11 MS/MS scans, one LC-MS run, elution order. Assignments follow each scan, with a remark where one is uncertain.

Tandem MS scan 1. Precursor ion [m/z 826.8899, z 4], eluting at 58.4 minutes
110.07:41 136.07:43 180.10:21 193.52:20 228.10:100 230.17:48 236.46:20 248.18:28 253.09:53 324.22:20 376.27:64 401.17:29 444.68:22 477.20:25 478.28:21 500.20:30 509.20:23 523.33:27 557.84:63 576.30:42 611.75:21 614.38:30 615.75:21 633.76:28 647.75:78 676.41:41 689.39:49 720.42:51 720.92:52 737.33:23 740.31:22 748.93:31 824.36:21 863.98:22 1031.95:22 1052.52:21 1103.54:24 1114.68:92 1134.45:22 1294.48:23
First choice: unknown

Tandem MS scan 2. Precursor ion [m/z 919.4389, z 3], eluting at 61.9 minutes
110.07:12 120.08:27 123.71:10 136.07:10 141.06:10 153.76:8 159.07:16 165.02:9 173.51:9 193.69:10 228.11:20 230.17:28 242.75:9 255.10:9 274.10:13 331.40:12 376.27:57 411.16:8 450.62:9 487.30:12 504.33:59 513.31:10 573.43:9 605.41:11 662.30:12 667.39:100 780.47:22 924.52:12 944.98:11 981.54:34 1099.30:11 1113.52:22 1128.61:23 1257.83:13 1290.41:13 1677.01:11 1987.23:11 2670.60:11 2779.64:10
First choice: no reliable match

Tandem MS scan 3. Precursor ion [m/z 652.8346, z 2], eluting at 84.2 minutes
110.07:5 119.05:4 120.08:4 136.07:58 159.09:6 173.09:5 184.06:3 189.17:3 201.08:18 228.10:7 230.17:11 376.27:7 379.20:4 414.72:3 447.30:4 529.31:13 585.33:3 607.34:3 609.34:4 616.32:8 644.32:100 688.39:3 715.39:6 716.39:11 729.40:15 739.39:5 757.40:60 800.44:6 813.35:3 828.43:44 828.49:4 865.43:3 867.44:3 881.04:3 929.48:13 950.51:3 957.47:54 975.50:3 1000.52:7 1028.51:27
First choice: no reliable match

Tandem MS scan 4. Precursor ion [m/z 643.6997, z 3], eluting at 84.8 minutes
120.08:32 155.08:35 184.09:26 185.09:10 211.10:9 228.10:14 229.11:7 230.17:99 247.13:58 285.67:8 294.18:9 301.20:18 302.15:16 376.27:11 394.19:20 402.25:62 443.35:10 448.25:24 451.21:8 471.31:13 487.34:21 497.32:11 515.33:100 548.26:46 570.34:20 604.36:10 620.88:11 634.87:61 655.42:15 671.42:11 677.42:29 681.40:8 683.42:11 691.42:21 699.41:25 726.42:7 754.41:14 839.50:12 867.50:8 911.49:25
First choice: unknown

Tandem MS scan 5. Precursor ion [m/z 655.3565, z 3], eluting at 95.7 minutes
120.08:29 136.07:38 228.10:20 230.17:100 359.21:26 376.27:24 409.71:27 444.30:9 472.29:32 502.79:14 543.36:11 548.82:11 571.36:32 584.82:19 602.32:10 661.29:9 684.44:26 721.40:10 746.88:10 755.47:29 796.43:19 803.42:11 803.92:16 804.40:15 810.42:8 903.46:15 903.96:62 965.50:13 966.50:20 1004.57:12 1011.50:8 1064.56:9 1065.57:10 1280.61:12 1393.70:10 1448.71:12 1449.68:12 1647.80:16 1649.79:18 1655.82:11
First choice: unknown

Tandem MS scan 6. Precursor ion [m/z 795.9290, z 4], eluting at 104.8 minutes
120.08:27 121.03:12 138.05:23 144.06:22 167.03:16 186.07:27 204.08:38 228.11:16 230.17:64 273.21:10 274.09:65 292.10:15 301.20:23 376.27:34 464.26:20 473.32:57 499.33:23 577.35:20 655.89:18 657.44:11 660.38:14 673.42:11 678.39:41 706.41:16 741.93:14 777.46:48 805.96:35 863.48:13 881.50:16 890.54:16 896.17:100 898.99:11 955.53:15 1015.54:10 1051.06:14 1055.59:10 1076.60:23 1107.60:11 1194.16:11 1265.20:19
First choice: no confident match

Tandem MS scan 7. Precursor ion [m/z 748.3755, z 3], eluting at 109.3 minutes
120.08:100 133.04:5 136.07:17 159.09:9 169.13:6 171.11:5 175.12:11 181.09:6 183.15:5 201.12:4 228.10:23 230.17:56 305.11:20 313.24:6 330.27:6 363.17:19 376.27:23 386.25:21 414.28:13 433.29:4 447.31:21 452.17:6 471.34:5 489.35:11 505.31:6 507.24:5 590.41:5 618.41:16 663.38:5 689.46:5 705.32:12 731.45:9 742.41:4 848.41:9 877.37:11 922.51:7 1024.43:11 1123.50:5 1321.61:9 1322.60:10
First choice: no reliable match

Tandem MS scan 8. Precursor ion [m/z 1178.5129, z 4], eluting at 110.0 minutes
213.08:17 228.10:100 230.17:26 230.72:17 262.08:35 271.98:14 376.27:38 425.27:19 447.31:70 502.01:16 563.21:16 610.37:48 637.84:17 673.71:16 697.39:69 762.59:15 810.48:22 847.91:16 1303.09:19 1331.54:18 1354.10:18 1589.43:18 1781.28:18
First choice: none found

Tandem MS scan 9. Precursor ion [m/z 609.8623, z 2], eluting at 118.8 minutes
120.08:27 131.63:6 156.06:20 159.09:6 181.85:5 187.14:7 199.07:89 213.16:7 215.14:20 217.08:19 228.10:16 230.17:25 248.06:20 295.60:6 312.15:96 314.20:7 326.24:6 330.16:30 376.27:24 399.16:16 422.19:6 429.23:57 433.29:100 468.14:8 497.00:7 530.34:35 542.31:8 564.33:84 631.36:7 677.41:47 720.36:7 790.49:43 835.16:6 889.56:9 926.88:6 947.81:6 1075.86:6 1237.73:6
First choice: none found

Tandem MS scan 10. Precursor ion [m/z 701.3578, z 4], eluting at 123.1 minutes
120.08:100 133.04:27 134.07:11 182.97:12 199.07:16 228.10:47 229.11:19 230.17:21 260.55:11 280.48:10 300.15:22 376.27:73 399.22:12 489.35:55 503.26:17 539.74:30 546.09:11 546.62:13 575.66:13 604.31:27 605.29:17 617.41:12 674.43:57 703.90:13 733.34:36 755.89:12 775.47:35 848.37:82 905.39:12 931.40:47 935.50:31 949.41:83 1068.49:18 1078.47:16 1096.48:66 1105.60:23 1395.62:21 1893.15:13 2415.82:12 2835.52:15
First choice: none found

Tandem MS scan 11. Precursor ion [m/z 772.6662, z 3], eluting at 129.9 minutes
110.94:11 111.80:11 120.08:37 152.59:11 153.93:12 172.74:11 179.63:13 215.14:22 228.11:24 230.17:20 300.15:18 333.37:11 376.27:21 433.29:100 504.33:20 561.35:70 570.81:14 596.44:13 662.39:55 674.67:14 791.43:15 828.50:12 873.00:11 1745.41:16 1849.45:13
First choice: unknown

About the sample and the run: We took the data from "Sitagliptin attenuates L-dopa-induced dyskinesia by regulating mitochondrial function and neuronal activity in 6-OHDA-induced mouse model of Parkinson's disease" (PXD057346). Species of origin: Mus musculus. Sample conditions: run type: fraction series; material: striatum; mixed conditions: vehicle + L-dopa and sitagliptin + L-dopa; fraction: fraction 05. Proteins were proteolysed with trypsin. The fragmentation method was HCD, and the measurements were made on Orbitrap Exploris 240.